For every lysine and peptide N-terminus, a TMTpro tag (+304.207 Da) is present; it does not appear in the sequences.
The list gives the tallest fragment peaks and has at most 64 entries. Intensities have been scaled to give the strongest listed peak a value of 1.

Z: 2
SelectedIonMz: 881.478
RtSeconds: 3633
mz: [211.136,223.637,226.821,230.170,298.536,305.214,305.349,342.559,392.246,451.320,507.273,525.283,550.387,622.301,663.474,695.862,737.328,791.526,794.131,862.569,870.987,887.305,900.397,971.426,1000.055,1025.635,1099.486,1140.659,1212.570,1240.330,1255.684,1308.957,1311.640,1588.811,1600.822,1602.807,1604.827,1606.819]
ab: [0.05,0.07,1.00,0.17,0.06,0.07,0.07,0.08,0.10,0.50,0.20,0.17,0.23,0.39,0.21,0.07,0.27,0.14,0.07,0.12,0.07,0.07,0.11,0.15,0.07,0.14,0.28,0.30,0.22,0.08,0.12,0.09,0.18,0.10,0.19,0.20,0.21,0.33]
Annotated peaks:
m/z 451.320: y1 +K
m/z 550.387: y2 +V
m/z 663.474: y3 +L
m/z 791.526: y4 +Q
m/z 862.569: y5 +A
m/z 1025.635: y6 +Y
m/z 1140.659: y7 +D
m/z 1255.684: y8 +N(deam)
m/z 392.246: b1 +S
m/z 507.273: b2 +D
m/z 622.301: b3 +N(deam)
m/z 737.328: b4 +D
m/z 900.397: b5 +Y
m/z 971.426: b6 +A
m/z 1099.486: b7 +Q
m/z 1212.570: b8 +L
m/z 1311.640: b9 +V
m/z 305.214: tag ion
Peptide call: SDN(deam)DYAQLVK
Match confidence: confident
Chemical formula: C65[13C]14H126N14[15N]4O26
Bonds covered: 9 of 9
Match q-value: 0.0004

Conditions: Enzyme used for proteolysis: trypsin. MS/MS acquired on Orbitrap Fusion Lumos.